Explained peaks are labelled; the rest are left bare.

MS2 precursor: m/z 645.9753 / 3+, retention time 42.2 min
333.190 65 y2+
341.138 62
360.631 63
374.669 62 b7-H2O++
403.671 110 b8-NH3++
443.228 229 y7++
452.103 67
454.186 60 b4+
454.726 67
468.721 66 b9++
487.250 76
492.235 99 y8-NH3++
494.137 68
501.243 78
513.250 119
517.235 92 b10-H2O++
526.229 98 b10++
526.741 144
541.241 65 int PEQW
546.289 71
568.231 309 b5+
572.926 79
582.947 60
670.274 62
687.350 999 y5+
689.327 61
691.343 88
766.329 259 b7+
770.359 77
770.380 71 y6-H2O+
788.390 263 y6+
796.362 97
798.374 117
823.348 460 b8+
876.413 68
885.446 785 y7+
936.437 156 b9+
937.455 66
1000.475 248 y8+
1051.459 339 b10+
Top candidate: AC[+71.0371]AHNPTGIDPTPEQWK
Match probability: 99%
Mods: propionamide on C2
Molecular formula: C84H126N24O27S
Calculated mass: 1934.8945 Da
Error: +4.9 ppm
Share of listed intensity explained: 75%
Bonds covered: 9 of 16
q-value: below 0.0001
Protein match: Aspartate aminotransferase, cytoplasmic (GOT1, P17174)
Location: 191-207
Organism: Homo sapiens
Precursor neutral mass: 1934.904 Da
Peptide ends: one end was not made by the enzyme
Order taken from the database: A1-H4, P6-T7, P13-Q15, W16-K17

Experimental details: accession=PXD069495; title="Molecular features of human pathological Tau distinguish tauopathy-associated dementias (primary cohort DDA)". The sample was prepared from Homo sapiens. Sample conditions: material: cerebral cortex; clinical group: chronic traumatic encephalopathy; extract: sarkosyl-insoluble fraction. The enzyme used for digestion was trypsin. Analysis was carried out on timsTOF Pro.